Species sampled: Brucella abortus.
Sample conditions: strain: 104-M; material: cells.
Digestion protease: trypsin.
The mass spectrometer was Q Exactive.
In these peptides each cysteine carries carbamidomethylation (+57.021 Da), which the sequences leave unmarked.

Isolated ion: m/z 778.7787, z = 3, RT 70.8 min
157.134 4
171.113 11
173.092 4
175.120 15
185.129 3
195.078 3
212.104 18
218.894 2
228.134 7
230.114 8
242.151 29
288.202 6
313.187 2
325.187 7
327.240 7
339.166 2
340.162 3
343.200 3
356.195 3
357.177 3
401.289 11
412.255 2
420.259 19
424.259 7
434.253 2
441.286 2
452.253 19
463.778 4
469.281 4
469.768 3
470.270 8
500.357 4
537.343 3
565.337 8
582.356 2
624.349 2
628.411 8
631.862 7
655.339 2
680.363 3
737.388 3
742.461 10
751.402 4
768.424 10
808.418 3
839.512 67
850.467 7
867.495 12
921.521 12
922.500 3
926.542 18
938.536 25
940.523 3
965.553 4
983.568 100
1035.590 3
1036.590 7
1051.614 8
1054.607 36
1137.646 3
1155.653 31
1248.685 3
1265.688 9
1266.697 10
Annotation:
157.13  internal-AL-CO
171.11  b2
173.09  internal-TA
175.12  y1
185.13  internal-AL
212.10  internal-PN
228.13  internal-LN
230.11  internal-QT
242.15  b3
288.20  y2
313.19  internal-ALQ
325.19  internal-LQT-H2O
340.16  internal-PNQ
343.20  internal-LQT
356.20  internal-GALN
357.18  internal-GEVA
401.29  y3
412.26  internal-ALNL
420.26  y7++
441.29  a5
452.25  b5-NH3
463.78  y8++
469.28  b5
500.36  y4
565.34  b6-NH3
582.36  b6
628.41  y5
742.46  y6
751.40  b8-NH3
768.42  b8
839.51  y7
850.47  b9-NH3
867.50  b9
921.52  b10-NH3
926.54  y8
938.54  b10
965.55  y9-H2O
983.57  y9
1036.59  y10-H2O
1051.61  b11
1054.61  y10
1137.65  y11-H2O
1155.65  y11
1265.69  y12-H2O
1266.70  y12-NH3
First choice: LGALNLGEVALQTAGSPNQVLIR (99%)
PTMs: none
Precursor error: +3.2 ppm
From protein: Multifunctional fusion protein (secF, Q57CH6)
Species: Brucella abortus
Stretches of unproven order: L1-G2, L4-N5, G7-E8